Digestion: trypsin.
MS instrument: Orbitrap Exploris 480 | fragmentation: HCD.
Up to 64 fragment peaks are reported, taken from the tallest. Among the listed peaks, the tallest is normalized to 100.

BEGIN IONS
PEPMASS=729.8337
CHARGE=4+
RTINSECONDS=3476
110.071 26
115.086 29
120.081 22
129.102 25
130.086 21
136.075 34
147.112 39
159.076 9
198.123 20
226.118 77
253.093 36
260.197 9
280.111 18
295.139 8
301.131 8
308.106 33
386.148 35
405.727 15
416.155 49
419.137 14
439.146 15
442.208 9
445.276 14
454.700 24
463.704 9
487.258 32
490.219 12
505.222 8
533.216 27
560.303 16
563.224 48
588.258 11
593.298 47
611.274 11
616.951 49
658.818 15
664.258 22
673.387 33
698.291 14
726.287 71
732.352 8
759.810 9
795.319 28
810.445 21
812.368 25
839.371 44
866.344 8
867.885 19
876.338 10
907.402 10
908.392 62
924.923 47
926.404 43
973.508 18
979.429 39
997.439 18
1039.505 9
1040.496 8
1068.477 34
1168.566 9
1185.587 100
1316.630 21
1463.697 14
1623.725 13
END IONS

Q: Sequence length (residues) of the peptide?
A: 24 residues long.

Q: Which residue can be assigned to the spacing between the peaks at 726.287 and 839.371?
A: Taking the difference yields 113.084, in agreement with leucine or isoleucine (L/I), residue mass 113.084.

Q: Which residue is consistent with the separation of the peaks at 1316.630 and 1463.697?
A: The observed gap, 147.067, agrees with the residue mass of phenylalanine (F), 147.068.

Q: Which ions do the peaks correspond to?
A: 147.112: y1 +K, 260.197: y2 +I, 445.276: y4 +NA, 560.303: y5 +D, 673.387: y6 +L, 810.445: y7 +H, 405.727: y7²⁺, 973.508: y8 +Y, 487.258: y8²⁺, 1185.587: y10 +PD, 593.298: y10²⁺, 1316.630: y11 +M, 658.818: y11²⁺, 1463.697: y12 +F, 732.352: y12²⁺, 1623.725: y13 +C(+57.02), 812.368: y13²⁺, 924.923: y15²⁺ +PQ, 616.951: y15³⁺, 253.093: b2 +DH, 416.155: b3 +Y, 563.224: b4 +F, 726.287: b5 +Y, 839.371: b6 +L, 926.404: b7 +S, 463.704: b7²⁺, 997.439: b8 +A, 1068.477: b9 +A, 129.102: y1-H2O, 130.086: y1-NH3, 1168.566: y10-NH3, 867.885: y14-NH3²⁺, 908.392: b7-H2O, 454.700: b7-H2O²⁺, 979.429: b8-H2O, 490.219: b8-H2O²⁺, 698.291: a5, 159.076: internal SA, 198.123: internal PQ-CO, 226.118: internal PQ, 280.111: internal C(+57.02)F-CO, 301.131: internal HY, 308.106: internal C(+57.02)F, 386.148: internal PQC(+57.02), 439.146: internal C(+57.02)FM, 533.216: internal PQC(+57.02)F, 664.258: internal PQC(+57.02)FM, 110.071: Imm-H, 120.081: Imm-F, 136.075: Imm-Y

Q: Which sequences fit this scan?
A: DHYFYLSAAPQC(+57.02)FMPDYHLDNAIK
Chance of being right: 0.99

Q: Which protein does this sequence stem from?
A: Acidic endochitinase (LOC547449, I1NH02, Glycine max), residues 174 to 197 (shared; other genes: 2).

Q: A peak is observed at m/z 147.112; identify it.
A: The ion y1 gives the peak at m/z 147.112; it corresponds to the last residue (K), charge 1+.

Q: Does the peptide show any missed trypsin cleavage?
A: The peptide contains none.